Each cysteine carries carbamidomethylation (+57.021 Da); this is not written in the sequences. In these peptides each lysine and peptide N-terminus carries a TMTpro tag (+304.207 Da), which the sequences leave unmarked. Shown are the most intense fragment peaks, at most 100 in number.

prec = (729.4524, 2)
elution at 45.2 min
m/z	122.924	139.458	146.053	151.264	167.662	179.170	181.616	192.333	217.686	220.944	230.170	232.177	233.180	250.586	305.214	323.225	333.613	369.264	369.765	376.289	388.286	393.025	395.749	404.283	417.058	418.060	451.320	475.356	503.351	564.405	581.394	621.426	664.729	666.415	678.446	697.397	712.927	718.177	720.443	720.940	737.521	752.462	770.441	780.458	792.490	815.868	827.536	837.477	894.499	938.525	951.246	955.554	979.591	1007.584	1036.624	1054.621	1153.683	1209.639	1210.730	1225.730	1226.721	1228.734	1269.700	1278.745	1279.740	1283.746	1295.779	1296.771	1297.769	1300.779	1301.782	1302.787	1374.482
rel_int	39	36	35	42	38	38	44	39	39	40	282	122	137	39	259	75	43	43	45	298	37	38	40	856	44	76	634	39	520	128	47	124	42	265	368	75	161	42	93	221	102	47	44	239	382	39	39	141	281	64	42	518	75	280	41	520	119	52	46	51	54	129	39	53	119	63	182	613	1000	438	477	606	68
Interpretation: VVYNGGIK
Estimated confidence: secure
Molecular formula: C55[13C]14H114N12[15N]4O17 | Calculated mass: 1456.8899 Da | Error: +0.2 ppm | Matched intensity: 51% | Bond coverage: 7 of 7 | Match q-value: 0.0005 | From protein: Arsenite methyltransferase (As3mt, Q91WU5) | Protein positions: 274-281 | Species: Mus musculus | Observed mass: 1456.890 Da
What each peak is: 305.214 [intact tag] | 376.289 [a1] | 404.283 [b1] | 451.320 [y1] | 475.356 [a2] | 503.351 [b2] | 564.405 [y2] | 621.426 [y3] | 666.415 [b3] | 678.446 [y4] | 720.443 [parent-18^2+] | 720.940 [parent-17^2+] | 752.462 [a4] | 780.458 [b4] | 792.490 [y5] | 837.477 [b5] | 894.499 [b6] | 938.525 [y6-17] | 955.554 [y6] | 979.591 [a7] | 1007.584 [b7] | 1054.621 [y7]

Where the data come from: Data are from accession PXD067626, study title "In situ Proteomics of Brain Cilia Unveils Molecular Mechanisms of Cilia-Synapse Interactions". Sample organism: Mus musculus. Sample details: extract: streptavidin-enriched biotinylated proteins; fraction: fraction 9. The peptides result from digestion with trypsin. Which fragmentation method? HCD.